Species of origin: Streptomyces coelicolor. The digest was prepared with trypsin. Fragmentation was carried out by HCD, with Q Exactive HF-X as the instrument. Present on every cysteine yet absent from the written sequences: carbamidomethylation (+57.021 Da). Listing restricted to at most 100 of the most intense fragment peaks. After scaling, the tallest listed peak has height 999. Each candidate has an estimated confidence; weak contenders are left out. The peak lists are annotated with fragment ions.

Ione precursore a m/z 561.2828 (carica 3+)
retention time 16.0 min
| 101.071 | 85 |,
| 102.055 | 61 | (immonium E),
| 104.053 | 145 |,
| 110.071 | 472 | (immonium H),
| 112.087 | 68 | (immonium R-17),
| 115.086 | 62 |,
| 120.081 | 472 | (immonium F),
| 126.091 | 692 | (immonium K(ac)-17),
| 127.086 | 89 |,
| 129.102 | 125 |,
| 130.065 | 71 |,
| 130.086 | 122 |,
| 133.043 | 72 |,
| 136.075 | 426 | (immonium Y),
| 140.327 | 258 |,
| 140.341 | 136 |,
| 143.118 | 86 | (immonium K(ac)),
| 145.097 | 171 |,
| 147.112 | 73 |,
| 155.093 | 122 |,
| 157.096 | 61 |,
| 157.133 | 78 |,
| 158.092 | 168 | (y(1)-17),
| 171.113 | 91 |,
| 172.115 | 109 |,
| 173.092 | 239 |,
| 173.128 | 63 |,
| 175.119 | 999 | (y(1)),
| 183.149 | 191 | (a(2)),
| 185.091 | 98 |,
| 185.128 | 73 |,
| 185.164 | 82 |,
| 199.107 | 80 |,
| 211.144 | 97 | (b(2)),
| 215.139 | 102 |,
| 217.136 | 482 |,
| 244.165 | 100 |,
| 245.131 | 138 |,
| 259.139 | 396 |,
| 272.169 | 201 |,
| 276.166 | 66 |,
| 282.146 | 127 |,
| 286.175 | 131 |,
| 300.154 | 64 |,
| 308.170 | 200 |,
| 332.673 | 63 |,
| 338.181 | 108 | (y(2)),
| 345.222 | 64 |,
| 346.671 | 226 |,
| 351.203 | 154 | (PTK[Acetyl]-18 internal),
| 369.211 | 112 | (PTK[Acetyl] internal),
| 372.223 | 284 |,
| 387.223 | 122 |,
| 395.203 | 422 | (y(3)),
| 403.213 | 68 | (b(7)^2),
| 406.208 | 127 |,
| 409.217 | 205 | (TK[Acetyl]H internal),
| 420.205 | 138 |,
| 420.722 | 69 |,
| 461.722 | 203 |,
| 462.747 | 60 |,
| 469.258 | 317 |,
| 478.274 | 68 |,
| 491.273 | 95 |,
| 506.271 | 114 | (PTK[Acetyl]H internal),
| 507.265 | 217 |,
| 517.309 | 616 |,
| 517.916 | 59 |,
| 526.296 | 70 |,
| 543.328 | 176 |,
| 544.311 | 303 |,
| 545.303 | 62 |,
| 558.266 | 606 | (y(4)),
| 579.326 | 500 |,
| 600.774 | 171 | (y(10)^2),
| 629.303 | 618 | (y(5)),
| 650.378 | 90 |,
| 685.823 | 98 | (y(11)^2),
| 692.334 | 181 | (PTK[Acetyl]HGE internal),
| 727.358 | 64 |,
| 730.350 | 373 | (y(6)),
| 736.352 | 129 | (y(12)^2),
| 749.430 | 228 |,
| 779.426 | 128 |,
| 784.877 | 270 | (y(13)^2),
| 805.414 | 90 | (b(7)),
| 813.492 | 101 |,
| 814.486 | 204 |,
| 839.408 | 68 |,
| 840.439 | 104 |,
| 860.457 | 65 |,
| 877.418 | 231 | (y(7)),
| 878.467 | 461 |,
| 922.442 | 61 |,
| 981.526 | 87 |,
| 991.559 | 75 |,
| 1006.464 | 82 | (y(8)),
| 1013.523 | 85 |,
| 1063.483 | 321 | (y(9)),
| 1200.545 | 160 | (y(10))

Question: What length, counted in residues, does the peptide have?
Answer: The peptide is 14 residues long.

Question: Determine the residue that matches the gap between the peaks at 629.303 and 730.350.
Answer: For a gap of 101.047, the match is threonine (T), with residue mass 101.048.

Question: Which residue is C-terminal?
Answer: R, that is, arginine.

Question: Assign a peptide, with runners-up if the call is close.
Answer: {"LPTK[Acetyl]HGEFTAYGYR": "almost certain, 99%"}

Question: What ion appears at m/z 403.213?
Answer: That's b(7)^2 at m/z 403.213, in other words the first 7 residues (LPTKHGE), charge 2+.

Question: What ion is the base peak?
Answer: The annotation at m/z 175.119 is y(1), which stands for the last residue (R), charge 1+.

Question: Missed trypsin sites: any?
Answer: Zero missed sites.